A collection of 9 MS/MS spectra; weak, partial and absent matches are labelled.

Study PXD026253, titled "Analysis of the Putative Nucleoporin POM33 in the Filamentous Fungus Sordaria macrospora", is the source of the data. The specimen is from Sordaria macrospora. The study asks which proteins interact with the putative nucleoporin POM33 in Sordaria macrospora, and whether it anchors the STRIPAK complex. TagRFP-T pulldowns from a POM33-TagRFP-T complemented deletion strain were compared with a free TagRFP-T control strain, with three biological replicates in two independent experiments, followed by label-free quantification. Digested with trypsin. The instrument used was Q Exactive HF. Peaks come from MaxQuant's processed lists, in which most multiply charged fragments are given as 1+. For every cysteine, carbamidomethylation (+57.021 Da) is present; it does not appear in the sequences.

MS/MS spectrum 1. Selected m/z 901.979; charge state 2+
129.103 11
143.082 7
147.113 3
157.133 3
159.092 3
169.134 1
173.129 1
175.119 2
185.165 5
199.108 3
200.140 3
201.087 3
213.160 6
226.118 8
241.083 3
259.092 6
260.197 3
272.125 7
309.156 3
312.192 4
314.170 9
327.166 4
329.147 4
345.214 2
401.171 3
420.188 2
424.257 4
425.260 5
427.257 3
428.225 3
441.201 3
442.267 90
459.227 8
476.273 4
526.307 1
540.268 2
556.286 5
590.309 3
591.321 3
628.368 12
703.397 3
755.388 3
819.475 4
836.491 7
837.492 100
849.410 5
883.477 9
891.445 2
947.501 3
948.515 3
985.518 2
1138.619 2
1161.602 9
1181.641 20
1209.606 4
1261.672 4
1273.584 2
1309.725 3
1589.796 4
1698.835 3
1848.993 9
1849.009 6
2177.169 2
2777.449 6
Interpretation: VIAEQ(deam)VDVQETISIEK selected as M+1
Estimated confidence: 45%
Alternatives: VIAEQVDVQETISIEK selected as M+2 (confidence 25%)
The 1 Da shift has two readings: isotope or deamidation.
Observed mass: 1801.943 Da (M+1 peak)
What each peak is (best match): 147.113 [y1]; 476.273 [y4]; 947.501 [y8]; 1161.602 [y10]; 1589.796 [y14]; 213.160 [b2]; 129.103 [y1-H2O]; 185.165 [a2]

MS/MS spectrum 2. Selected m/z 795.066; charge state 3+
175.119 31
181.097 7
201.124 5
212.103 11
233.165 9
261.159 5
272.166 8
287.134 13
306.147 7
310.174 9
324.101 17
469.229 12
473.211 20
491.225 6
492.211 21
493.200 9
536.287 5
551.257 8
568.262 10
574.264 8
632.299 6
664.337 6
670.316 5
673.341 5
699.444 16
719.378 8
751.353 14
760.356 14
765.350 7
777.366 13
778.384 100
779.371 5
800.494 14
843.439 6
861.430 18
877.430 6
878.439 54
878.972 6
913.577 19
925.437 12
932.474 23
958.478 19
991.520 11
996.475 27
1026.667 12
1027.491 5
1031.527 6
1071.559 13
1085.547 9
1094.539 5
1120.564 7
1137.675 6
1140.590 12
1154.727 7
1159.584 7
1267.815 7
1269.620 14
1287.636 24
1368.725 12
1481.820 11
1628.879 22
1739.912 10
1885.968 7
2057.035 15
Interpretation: FIQFHGLDLSEVAM(ox)PLEEYK selected as M+1
Estimated confidence: 99%
Formula: C110H164N24O33S; Observed mass: 2382.176 Da (M+1 peak)
What each peak is: 310.174 [y2]; 568.262 [y4]; 778.384 [y6]; 925.437 [y7]; 996.475 [y8]; 261.159 [b2]; 536.287 [b4]; 673.341 [b5]; 843.439 [b7]; 958.478 [b8]; 1071.559 [b9]; 1287.636 [b11]; 861.430 [y7-CH4SO]; 932.474 [y8-CH4SO]; 1140.590 [b10-H2O]; 1269.620 [b11-H2O]; 233.165 [a2]; 469.229 [int PLEE]

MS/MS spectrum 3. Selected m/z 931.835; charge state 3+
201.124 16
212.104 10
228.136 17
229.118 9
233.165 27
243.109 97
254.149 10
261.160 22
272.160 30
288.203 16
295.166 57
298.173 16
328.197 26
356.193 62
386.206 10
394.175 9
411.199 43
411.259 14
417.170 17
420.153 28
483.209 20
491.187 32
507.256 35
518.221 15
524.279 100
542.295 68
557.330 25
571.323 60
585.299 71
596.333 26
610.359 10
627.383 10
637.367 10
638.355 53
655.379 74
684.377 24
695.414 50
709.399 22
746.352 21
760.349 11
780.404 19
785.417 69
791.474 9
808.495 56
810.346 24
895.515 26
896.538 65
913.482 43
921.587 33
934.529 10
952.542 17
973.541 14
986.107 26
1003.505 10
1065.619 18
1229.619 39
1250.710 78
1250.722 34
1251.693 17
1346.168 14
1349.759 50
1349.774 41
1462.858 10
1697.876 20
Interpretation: NAGISVLPSIINAVILTSATSSGNAFLY
Estimated confidence: 90%
Formula: C126H205N31O40; Observed mass: 2792.483 Da; Specificity: one end was not made by the enzyme
What each peak is: 295.166 [y2]; 243.109 [b3]; 356.193 [b4]; 542.295 [b6]; 655.379 [b7]; 952.542 [b10]; 1065.619 [b11]; 1250.710 [b13]; 1349.774 [b14]; 1462.858 [b15]; 524.279 [b6-H2O]; 637.367 [b7-H2O]; 638.355 [b7-NH3]; 934.529 [b10-H2O]; 328.197 [a4]; 627.383 [a7]; 411.259 [int LPSI]

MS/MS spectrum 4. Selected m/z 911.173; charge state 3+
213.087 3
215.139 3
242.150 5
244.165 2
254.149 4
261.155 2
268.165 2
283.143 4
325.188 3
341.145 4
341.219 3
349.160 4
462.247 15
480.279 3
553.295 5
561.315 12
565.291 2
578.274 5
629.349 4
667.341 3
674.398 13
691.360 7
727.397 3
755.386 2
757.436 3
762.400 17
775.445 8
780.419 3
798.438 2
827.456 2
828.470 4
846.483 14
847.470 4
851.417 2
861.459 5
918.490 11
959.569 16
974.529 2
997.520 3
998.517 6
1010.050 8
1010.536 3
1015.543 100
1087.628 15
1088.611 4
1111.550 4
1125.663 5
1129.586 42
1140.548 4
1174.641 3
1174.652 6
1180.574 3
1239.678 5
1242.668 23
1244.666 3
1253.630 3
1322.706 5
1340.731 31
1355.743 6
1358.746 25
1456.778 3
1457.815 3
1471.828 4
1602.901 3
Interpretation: PNHLVLTALQSTTLLNPGVALDTTNK
Estimated confidence: 99%
Formula: C120H203N33O39; Observed mass: 2730.497 Da; Specificity: one end was not made by the enzyme
What each peak is: 261.155 [y2]; 578.274 [y5]; 691.360 [y6]; 762.400 [y7]; 861.459 [y8]; 918.490 [y9]; 1015.543 [y10]; 1129.586 [y11]; 565.291 [y11^2]; 1242.668 [y12]; 1355.743 [y13]; 1456.778 [y14]; 349.160 [b3]; 462.247 [b4]; 561.315 [b5]; 674.398 [b6]; 775.445 [b7]; 846.483 [b8]; 959.569 [b9]; 480.279 [b9^2]; 1087.628 [b10]; 1174.652 [b11]; 1602.901 [b15]; 997.520 [y10-H2O]; 998.517 [y10-NH3]; 757.436 [b7-H2O]; 828.470 [b8-H2O]; 629.349 [b12-H2O^2]; 1358.746 [b13-H2O]; 1471.828 [b14-H2O]; 215.139 [int LT]; 242.150 [int LQ]; 254.149 [int PGV]; 325.188 [int LNP]; 341.219 [int LLN]; 553.295 [int PGVALD]

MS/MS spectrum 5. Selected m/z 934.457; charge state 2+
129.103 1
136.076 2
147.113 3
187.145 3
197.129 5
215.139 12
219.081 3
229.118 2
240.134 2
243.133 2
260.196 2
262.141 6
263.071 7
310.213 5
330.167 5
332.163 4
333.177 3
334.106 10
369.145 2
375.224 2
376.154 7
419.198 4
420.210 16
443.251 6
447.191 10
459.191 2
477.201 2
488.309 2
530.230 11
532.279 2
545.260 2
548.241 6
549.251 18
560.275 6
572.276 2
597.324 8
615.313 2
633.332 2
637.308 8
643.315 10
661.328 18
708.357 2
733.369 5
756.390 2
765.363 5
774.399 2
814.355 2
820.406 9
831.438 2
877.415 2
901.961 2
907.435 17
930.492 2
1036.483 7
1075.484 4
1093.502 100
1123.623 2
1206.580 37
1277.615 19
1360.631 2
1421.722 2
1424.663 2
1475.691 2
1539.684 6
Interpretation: LTLDM(ox)AIGESSAIESADK selected as M+1
Estimated confidence: 99%
Formula: C77H131N19O32S; Observed mass: 1866.899 Da (M+1 peak)
What each peak is: 147.113 [y1]; 262.141 [y2]; 333.177 [y3]; 420.210 [y4]; 549.251 [y5]; 733.369 [y7]; 820.406 [y8]; 907.435 [y9]; 1036.483 [y10]; 1093.502 [y11]; 1206.580 [y12]; 1277.615 [y13]; 1424.663 [y14]; 1539.684 [y15]; 877.415 [y17^2]; 215.139 [b2]; 443.251 [b4]; 661.328 [b6]; 774.399 [b7]; 831.438 [b8]; 129.103 [y1-H2O]; 1075.484 [y11-H2O]; 1475.691 [y15-CH4SO]; 197.129 [b2-H2O]; 310.213 [b3-H2O]; 572.276 [b5-H2O]; 597.324 [b6-CH4SO]; 643.315 [b6-H2O]; 756.390 [b7-H2O]; 187.145 [a2]; 633.332 [a6]; 901.961 [precursor-CH4SO^2]; 219.081 [int M(ox)A]; 229.118 [int LD]; 243.133 [int IE]; 263.071 [int DM(ox)]; 330.167 [int TLD]; 332.163 [int M(ox)AI]; 334.106 [int DM(ox)A]; 376.154 [int LDM(ox)]; 447.191 [int LDM(ox)A]; 477.201 [int TLDM(ox)]

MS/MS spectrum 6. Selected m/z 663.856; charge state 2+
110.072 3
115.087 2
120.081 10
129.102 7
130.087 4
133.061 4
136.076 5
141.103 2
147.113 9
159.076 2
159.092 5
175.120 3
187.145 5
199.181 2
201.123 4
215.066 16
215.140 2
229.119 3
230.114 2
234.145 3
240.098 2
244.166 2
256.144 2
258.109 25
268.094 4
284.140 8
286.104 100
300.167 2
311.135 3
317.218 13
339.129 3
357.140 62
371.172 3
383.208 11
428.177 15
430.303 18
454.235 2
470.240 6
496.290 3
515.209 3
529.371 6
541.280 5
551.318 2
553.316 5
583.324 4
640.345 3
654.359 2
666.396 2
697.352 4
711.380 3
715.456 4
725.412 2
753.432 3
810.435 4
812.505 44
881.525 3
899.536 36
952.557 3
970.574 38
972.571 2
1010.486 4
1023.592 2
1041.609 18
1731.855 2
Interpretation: (fo)-ADAAASPWVIGIK
Estimated confidence: 85%
Formula: C61H95N15O18; Observed mass: 1325.697 Da
What each peak is: 147.113 [y1]; 317.218 [y3]; 430.303 [y4]; 529.371 [y5]; 715.456 [y6]; 812.505 [y7]; 899.536 [y8]; 970.574 [y9]; 1041.609 [y10]; 215.066 [b2]; 286.104 [b3]; 357.140 [b4]; 428.177 [b5]; 515.209 [b6]; 1010.486 [b10]; 129.102 [y1-H2O]; 130.087 [y1-NH3]; 881.525 [y8-H2O]; 952.557 [y9-H2O]; 1023.592 [y10-H2O]; 268.094 [b3-H2O]; 339.129 [b4-H2O]; 258.109 [a3]; 159.076 [int AS]; 230.114 [int AAS]; 256.144 [int PW-CO]; 284.140 [int PW]; 371.172 [int SPW]; 383.208 [int PWV]; 470.240 [int SPWV]; 496.290 [int PWVI]; 553.316 [int PWVIG]; 666.396 [int PWVIGI]; 159.092 [immonium W]

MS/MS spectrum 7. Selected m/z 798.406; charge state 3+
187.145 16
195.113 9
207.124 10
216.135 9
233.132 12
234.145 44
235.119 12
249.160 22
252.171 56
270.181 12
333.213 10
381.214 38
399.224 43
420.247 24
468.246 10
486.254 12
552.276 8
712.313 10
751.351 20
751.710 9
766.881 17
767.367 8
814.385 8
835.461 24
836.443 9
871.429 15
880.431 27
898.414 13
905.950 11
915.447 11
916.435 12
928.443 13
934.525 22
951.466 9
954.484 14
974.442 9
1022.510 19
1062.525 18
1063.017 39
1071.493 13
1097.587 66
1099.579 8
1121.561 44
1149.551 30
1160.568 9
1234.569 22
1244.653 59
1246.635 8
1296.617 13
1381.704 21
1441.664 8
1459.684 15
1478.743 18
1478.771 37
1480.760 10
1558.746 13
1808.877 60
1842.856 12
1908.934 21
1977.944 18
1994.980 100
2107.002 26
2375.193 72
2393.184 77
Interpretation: (fo)-LKESVSENPHFYVSTNLSVSK
Estimated confidence: 90%
Formula: C106H165N27O36; Observed mass: 2392.196 Da
What each peak is: 234.145 [y2]; 333.213 [y3]; 420.247 [y4]; 835.461 [y8]; 934.525 [y9]; 1097.587 [y10]; 1244.653 [y11]; 1381.704 [y12]; 1478.771 [y13]; 1808.877 [y16]; 954.484 [y17^2]; 1994.980 [y18]; 1062.525 [y19^2]; 270.181 [b2]; 399.224 [b3]; 486.254 [b4]; 915.447 [b8]; 1149.551 [b10]; 1296.617 [b11]; 1459.684 [b12]; 1558.746 [b13]; 216.135 [y2-H2O]; 1977.944 [y18-NH3]; 2107.002 [y19-NH3]; 252.171 [b2-H2O]; 381.214 [b3-H2O]; 468.246 [b4-H2O]; 235.119 [b4-NH3^2]; 898.414 [b8-NH3]; 1441.664 [b12-H2O]; 814.385 [b14-H2O^2]; 1842.856 [b16-H2O]; 1121.561 [a10]; 1063.017 [y19^2 iso1]

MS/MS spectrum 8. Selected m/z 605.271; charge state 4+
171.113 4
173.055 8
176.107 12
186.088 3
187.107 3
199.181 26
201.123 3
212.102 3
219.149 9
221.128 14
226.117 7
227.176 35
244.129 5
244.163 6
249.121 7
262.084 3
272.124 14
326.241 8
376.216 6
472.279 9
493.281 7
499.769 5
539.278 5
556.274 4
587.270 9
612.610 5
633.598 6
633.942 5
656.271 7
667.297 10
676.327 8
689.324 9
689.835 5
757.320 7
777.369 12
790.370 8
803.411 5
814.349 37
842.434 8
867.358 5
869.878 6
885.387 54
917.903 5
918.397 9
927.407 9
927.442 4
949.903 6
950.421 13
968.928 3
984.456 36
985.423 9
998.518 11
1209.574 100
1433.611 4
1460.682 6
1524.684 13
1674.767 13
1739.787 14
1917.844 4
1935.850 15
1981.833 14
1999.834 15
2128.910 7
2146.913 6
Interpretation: GDVFTCS(fo)VM(ox)HEALHNHYTQK
Estimated confidence: 80%
Observed mass: 2417.055 Da
What each peak is: 376.216 [y3]; 539.278 [y4]; 676.327 [y5]; 226.117 [y5^3]; 790.370 [y6]; 927.442 [y7]; 556.274 [y9^2]; 689.324 [y11^2]; 1524.684 [y12]; 869.878 [y14^2]; 949.903 [y15^2]; 633.598 [y15^3]; 1999.834 [y16]; 667.297 [y16^3]; 2146.913 [y17]; 173.055 [b2]; 272.124 [b3]; 1460.682 [y12-CH4SO]; 1935.850 [y16-CH4SO]; 1981.833 [y16-H2O]; 2128.910 [y17-H2O]; 244.129 [a3]

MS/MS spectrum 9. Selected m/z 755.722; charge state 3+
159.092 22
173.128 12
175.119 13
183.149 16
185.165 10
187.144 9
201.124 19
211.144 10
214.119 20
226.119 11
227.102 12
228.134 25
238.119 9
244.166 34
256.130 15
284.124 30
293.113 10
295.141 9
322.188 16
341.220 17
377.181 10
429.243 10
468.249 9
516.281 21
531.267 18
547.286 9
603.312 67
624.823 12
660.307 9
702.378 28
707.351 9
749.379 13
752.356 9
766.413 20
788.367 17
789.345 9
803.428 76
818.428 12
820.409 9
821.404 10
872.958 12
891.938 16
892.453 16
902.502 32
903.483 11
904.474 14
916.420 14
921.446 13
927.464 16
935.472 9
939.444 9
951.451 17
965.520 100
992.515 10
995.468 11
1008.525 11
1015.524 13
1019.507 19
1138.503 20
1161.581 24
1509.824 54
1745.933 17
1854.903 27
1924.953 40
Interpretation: INLAAGGLAAGGADVANALVSDFR + a sodium ion in place of a proton (+21.982 Da) (site open)
Estimated confidence: 40%
Observed mass: 2264.144 Da
What each peak is: 175.119 [y1]; 322.188 [y2]; 992.515 [y9]; 707.351 [y14^2]; 891.938 [y19^2]; 927.464 [y20^2]; 1924.953 [y21]; 1019.507 [y22^2]; 228.134 [b2]; 341.220 [b3]; 903.483 [y8-H2O]